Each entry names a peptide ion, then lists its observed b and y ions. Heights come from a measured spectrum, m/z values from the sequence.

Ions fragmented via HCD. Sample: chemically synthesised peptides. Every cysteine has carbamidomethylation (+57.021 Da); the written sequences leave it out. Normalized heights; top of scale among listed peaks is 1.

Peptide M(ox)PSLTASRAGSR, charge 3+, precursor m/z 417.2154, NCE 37
peak 175.1190 0.50 "y1",
peak 245.0954 0.08 "b2",
peak 262.1510 0.05 "y2",
peak 317.1750 0.25 "y6++",
peak 319.1725 0.16 "y3",
peak 352.6935 0.54 "y7++",
peak 390.2096 0.55 "y4",
peak 403.2174 1.00 "y8++",
peak 459.7594 0.49 "y9++",
peak 503.2754 0.83 "y10++",
peak 551.8018 0.66 "y11++"

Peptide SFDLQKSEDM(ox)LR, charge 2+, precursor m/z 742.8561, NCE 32
peak 175.1190 0.10 "y1",
peak 235.1077 0.22 "b2",
peak 288.2030 0.04 "y2",
peak 350.1347 1.00 "b3",
peak 435.2384 0.20 "y3",
peak 447.7211 0.05 "y7++",
peak 463.2187 0.15 "b4",
peak 511.7504 0.04 "y8++",
peak 550.2654 0.06 "y4",
peak 568.2924 0.11 "y9++",
peak 591.2773 0.05 "b5",
peak 625.8059 0.14 "y10++",
peak 679.3079 0.09 "y5",
peak 699.3401 0.04 "y11++",
peak 719.3723 0.01 "b6",
peak 766.3400 0.48 "y6",
peak 806.4043 0.03 "b7",
peak 894.4349 0.42 "y7",
peak 935.4469 0.02 "b8",
peak 1022.4935 0.18 "y8",
peak 1050.4739 0.05 "b9",
peak 1135.5776 0.05 "y9",
peak 1250.6045 0.05 "y10"

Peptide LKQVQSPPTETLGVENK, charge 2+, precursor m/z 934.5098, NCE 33
peak 147.1128 0.02 "y1",
peak 242.1863 0.23 "b2",
peak 261.1557 0.18 "y2",
peak 370.2449 0.41 "b3",
peak 390.1983 0.13 "y3",
peak 469.3133 0.15 "b4",
peak 489.2667 0.05 "y4",
peak 546.2882 0.24 "y5",
peak 592.8115 0.14 "y11++",
peak 597.3719 0.10 "b5",
peak 659.3723 0.09 "y6",
peak 684.4039 0.21 "b6",
peak 690.3801 0.02 "b13++",
peak 760.4199 0.12 "y7",
peak 781.4567 0.02 "b7",
peak 877.9678 0.07 "y16++",
peak 889.4625 0.03 "y8",
peak 990.5102 0.04 "y9",
peak 1087.5630 0.17 "y10",
peak 1108.5997 0.01 "b10",
peak 1184.6157 1.00 "y11",
peak 1209.6473 0.02 "b11",
peak 1271.6478 0.37 "y12",
peak 1399.7063 0.10 "y13",
peak 1478.8213 0.02 "b14",
peak 1498.7748 0.12 "y14"

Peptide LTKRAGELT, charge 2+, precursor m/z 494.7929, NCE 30
peak 120.0655 0.32 "y1",
peak 215.1390 0.28 "b2",
peak 233.1496 0.20 "y2",
peak 378.7218 0.36 "b7++",
peak 387.7271 0.28 "y7++",
peak 435.2638 1.00 "b8++",
peak 438.2509 0.40 "y8++",
peak 499.3351 0.04 "b4",
peak 627.3937 0.04 "b6",
peak 646.3519 0.12 "y6",
peak 756.4363 0.76 "b7",
peak 774.4468 0.40 "y7",
peak 869.5203 0.28 "b8",
peak 875.4945 0.24 "y8"

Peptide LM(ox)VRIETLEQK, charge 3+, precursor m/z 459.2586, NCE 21
peak 261.1267 0.17 "b2",
peak 275.1714 0.17 "y2",
peak 379.7151 0.17 "b6++",
peak 508.7904 0.08 "y8++",
peak 558.3246 1.00 "y9++",
peak 618.3457 0.08 "y5",
peak 631.8423 0.92 "y10++"

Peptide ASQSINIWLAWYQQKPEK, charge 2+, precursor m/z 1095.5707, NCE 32
peak 147.1128 0.13 "y1",
peak 276.1554 0.10 "y2",
peak 287.1350 0.10 "b3",
peak 373.2082 0.99 "y3",
peak 374.1670 0.41 "b4",
peak 487.2511 0.10 "b5",
peak 501.3031 0.37 "y4",
peak 601.2940 0.22 "b6",
peak 629.3617 0.23 "y5",
peak 714.3781 0.40 "b7",
peak 757.4203 0.22 "y6",
peak 852.4489 0.11 "y13++",
peak 900.4574 0.13 "b8",
peak 908.9908 0.06 "y14++",
peak 920.4836 0.55 "y7",
peak 1013.5414 0.16 "b9",
peak 1084.5786 0.09 "b10",
peak 1106.5629 0.63 "y8",
peak 1177.6000 0.91 "y9",
peak 1290.6841 0.66 "y10",
peak 1476.7634 1.00 "y11",
peak 1589.8475 0.21 "y12",
peak 1703.8904 0.50 "y13",
peak 1816.9745 0.11 "y14"

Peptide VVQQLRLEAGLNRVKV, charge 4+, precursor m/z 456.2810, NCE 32
peak 118.0863 0.14 "y1",
peak 199.1441 0.32 "b2",
peak 246.1812 0.10 "y2",
peak 308.2005 0.02 "y5++",
peak 327.2027 0.04 "b3",
peak 364.7425 0.04 "y6++",
peak 393.2532 0.12 "y7++",
peak 418.9262 0.04 "y11+++",
peak 428.7718 0.14 "y8++",
peak 456.6209 0.04 "y12+++",
peak 499.3071 0.18 "y13+++",
peak 501.3507 0.04 "y4",
peak 526.3143 0.04 "b14+++",
peak 541.9933 0.26 "y14+++",
peak 575.0161 0.18 "y15+++",
peak 615.3937 0.32 "y5",
peak 627.8857 0.16 "y11++",
peak 684.4277 0.50 "y12++",
peak 728.4777 0.10 "y6",
peak 748.4570 1.00 "y13++",
peak 785.4992 0.26 "y7",
peak 812.4863 0.42 "y14++",
peak 856.5363 0.24 "y8",
peak 985.5789 0.04 "y9"

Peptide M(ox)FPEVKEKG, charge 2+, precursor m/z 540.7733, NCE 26
peak 204.1343 0.03 "y2",
peak 295.1111 0.28 "b2",
peak 333.1768 0.02 "y3",
peak 393.7214 0.19 "y7++",
peak 461.2718 0.04 "y4",
peak 467.2556 0.02 "y8++",
peak 503.2573 0.03 "b8++",
peak 521.2064 0.02 "b4",
peak 560.3402 0.05 "y5",
peak 620.2748 0.02 "b5",
peak 689.3828 0.03 "y6",
peak 786.4356 1.00 "y7",
peak 877.4124 0.02 "b7",
peak 933.5040 0.03 "y8"